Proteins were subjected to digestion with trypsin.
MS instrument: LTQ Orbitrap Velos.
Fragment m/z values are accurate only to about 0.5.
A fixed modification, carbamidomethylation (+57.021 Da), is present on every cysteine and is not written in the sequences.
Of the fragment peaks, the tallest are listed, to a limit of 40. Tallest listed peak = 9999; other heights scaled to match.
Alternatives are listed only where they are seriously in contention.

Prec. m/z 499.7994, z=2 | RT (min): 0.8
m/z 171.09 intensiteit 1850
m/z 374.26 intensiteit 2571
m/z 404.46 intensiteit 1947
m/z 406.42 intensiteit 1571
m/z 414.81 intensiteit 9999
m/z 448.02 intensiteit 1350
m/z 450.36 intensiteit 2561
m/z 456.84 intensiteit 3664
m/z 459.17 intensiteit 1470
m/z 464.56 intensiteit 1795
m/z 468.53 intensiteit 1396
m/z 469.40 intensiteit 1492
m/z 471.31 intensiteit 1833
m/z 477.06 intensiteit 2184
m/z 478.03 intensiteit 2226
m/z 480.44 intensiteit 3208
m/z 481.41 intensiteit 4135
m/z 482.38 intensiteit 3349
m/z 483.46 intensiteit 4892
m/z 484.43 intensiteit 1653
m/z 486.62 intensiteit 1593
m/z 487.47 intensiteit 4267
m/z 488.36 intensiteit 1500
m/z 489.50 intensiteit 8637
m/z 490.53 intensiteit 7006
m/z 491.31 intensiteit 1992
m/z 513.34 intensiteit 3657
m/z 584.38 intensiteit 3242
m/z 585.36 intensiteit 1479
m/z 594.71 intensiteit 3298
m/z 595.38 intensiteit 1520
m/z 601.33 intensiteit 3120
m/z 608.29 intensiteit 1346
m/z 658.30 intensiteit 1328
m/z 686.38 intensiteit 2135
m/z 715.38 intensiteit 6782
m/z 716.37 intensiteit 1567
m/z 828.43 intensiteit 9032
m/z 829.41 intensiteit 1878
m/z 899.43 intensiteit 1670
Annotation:
- 171.09: b2
- 374.26: y3
- 414.81: y7++
- 450.36: y8++
- 487.47: y4
- 488.36: y4 13C
- 601.33: y5
- 608.29: b6-NH3
- 715.38: y6
- 716.37: y6 13C
- 828.43: y7
- 829.41: y7 13C
- 899.43: y8
ID: VALNNINIK
Match confidence: confident
Chemical formula: C44H79N13O13
Monoisotopic mass: 997.5920 Da
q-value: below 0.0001
Neutral mass: 997.584 Da
Order taken from the database: N7-K9